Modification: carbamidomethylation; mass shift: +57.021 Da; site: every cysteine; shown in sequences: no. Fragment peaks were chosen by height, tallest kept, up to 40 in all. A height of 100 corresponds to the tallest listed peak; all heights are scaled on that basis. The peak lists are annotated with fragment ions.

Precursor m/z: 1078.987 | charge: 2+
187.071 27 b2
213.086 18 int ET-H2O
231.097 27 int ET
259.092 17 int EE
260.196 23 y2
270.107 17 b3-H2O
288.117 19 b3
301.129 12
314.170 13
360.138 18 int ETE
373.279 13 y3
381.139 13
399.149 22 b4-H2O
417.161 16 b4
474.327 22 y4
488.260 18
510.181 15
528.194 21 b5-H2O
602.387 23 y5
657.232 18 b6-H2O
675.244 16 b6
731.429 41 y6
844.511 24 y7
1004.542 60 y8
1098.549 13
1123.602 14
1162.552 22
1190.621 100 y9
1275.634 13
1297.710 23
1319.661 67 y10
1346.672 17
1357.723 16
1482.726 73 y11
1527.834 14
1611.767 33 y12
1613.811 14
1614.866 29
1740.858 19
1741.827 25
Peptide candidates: {"GETEEEYEWCIEQTILK": "99%"}
Mods: only the fixed ones; Molecular formula: C94H141N21O35S; Bond coverage: 14 of 16; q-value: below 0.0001; Observed mass: 2155.959 Da

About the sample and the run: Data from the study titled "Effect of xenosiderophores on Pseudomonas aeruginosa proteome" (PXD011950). This one is from Pseudomonas aeruginosa PAO1. Experimental condition: strain: PAO1; material: cell lysate; medium: iron-starvation medium. Proteolytic enzyme: trypsin. Measurements were performed with Q Exactive as the instrument.